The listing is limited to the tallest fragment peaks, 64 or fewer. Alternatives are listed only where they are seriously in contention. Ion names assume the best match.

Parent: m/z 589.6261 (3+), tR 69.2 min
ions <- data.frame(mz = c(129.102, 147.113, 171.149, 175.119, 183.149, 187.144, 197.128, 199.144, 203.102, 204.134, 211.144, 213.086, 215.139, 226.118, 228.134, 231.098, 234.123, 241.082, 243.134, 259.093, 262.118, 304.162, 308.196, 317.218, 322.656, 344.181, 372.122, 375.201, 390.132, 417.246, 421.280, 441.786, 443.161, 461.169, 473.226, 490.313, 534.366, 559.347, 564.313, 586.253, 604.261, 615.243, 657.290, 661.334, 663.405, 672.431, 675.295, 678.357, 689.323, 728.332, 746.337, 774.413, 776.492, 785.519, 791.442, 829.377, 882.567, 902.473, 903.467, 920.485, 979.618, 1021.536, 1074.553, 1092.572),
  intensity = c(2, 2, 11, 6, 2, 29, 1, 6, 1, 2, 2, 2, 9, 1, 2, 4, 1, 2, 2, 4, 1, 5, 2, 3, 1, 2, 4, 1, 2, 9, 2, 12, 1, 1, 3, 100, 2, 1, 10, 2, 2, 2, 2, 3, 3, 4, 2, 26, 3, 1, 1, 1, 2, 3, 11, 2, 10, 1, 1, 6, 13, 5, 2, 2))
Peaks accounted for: 175.119 y1 | 187.144 a2 | 197.128 b2-H2O | 215.139 b2 | 304.162 y2 | 344.181 b3 | 372.122 internal EEM-H2O | 375.201 internal INF | 390.132 internal EEM | 417.246 y3 | 461.169 internal EEMA | 473.226 b4 | 564.313 y4 | 586.253 b5-H2O | 604.261 b5 | 657.290 b6-H2O | 661.334 y5-NH3 | 675.295 b6 | 678.357 y5 | 728.332 b7-H2O | 746.337 b7 | 774.413 y6-NH3 | 791.442 y6 | 829.377 b8-H2O | 902.473 y7-H2O | 903.467 y7-NH3 | 920.485 y7 | 1021.536 y8 | 1074.553 y9-H2O | 1092.572 y9
Ranking:
- TIEEMAATEINFIER (confidence 0.99)
Calculated mass: 1765.8557 Da; Precursor mass error: +0.5 ppm; Measured neutral mass: 1765.856 Da

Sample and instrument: The analysed material came from Psylliodes chrysocephalus. Sample conditions: material: whole body, adult females (pool of 4). Proteolysis: trypsin. Mass spectrometer Q Exactive, fragmentation HCD.